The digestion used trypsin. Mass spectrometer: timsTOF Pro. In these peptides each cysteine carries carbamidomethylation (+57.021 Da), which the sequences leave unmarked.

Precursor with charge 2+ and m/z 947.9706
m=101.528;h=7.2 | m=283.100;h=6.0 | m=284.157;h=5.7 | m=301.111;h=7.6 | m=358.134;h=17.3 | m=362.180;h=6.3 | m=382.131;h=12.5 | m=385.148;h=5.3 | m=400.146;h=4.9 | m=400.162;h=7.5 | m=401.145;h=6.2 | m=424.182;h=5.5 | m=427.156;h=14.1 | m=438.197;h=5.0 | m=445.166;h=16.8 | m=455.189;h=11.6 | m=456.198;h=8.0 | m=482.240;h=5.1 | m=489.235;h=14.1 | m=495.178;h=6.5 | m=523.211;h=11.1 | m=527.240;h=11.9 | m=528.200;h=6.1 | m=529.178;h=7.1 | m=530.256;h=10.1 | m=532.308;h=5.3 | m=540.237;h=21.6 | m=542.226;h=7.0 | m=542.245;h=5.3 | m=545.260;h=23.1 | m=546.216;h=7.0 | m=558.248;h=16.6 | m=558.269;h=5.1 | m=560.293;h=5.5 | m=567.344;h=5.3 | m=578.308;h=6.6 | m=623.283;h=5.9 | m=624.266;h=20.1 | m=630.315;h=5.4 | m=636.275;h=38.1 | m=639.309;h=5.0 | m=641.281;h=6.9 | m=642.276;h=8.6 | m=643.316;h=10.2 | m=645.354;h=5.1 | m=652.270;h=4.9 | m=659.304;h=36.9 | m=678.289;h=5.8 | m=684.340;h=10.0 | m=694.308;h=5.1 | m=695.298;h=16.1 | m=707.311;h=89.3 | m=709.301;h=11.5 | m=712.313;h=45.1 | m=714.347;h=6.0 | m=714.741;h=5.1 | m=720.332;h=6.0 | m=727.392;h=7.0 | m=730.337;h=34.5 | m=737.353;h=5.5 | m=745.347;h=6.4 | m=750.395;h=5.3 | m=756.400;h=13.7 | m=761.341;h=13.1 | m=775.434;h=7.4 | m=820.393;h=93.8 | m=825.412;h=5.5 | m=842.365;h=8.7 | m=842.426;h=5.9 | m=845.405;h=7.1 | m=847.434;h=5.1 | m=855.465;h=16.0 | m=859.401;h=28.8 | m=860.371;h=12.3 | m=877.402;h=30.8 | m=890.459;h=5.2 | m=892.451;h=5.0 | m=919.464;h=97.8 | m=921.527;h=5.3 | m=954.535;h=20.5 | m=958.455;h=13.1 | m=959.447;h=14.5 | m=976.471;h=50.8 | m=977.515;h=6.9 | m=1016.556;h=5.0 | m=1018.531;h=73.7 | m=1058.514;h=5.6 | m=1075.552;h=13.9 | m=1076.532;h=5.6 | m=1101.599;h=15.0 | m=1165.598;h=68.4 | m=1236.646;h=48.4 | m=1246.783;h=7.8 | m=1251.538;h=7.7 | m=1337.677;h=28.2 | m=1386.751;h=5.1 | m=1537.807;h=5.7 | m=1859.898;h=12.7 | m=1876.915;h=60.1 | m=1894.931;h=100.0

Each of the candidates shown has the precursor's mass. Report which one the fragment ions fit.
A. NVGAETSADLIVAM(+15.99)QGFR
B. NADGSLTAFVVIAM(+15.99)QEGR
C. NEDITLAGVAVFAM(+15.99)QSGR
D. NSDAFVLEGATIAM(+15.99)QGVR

Candidate B. Matched b and y fragment ions: 5 for A, 19 for B, 0 for C and 1 for D.

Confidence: high, 99%
Interpreted peaks:
- b3-H2O, 283.100
- b3, 301.111
- b4, 358.134
- b5-H2O, 427.156
- b5, 445.166
- y4, 489.235
- a6, 530.256
- b6-H2O, 540.237
- b6, 558.248
- y5, 636.275
- b7-H2O, 641.281
- b7-NH3, 642.276
- y6-CH4SO, 643.316
- b7, 659.304
- y6, 707.311
- b8-H2O, 712.313
- b8, 730.337
- y7-CH4SO, 756.400
- y7, 820.393
- y8-CH4SO, 855.465
- b9-H2O, 859.401
- b9-NH3, 860.371
- b9, 877.402
- y8, 919.464
- y9-CH4SO, 954.535
- b10-H2O, 958.455
- b10-NH3, 959.447
- b10, 976.471
- y9, 1018.531
- b11-NH3, 1058.514
- b11, 1075.552
- y10-CH4SO, 1101.599
- y10, 1165.598
- y11, 1236.646
- y12, 1337.677
- y14, 1537.807
- precursor, 1894.931